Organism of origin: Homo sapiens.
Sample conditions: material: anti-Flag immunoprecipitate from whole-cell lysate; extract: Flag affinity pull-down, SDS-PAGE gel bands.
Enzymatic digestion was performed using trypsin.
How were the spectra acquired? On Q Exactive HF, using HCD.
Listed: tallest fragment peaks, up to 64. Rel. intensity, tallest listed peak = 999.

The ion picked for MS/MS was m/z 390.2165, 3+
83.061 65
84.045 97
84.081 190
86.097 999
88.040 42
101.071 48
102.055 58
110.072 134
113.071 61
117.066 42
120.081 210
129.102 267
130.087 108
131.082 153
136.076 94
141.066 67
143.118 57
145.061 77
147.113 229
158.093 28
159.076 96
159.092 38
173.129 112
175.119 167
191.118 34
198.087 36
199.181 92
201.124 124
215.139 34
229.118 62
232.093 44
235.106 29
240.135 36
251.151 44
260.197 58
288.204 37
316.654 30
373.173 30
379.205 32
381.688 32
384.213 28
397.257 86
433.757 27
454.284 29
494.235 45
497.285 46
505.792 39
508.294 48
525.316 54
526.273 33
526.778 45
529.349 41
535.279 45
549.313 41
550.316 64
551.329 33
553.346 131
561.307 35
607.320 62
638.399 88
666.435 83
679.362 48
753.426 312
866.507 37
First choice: ASGSIDIQHLK - 99%
Error: +2.5 ppm
Backbone bonds with an ion: 8 of 10
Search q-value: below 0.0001
Measured neutral mass: 1167.628 Da
Order not shown by the fragments: A1-S2, G3-S4
Fragment assignments: 147.113 (y1) | 260.197 (y2) | 397.257 (y3) | 525.316 (y4) | 638.399 (y5) | 753.426 (y6) | 866.507 (y7) | 433.757 (y7++) | 159.076 (b2) | 129.102 (y1-H2O) | 130.087 (y1-NH3) | 508.294 (y4-NH3) | 141.066 (b2-H2O) | 198.087 (b3-H2O) | 131.082 (a2) | 384.213 (precursor-H2O+++) | 117.066 (int(SG-CO)) | 145.061 (int(SG)) | 173.129 (int(SI-CO)) | 201.124 (int(SI)) | 229.118 (int(ID)) | 232.093 (int(SGS)) | 251.151 (int(HL)) | 373.173 (int(GSID)) | 494.235 (int(DIQH)) | 84.045 (Imm-Q-NH3) | 84.081 (Imm-K-NH3) | 86.097 (Imm-L/I) | 88.040 (Imm-D) | 101.071 (Imm-Q) | 110.072 (Imm-H)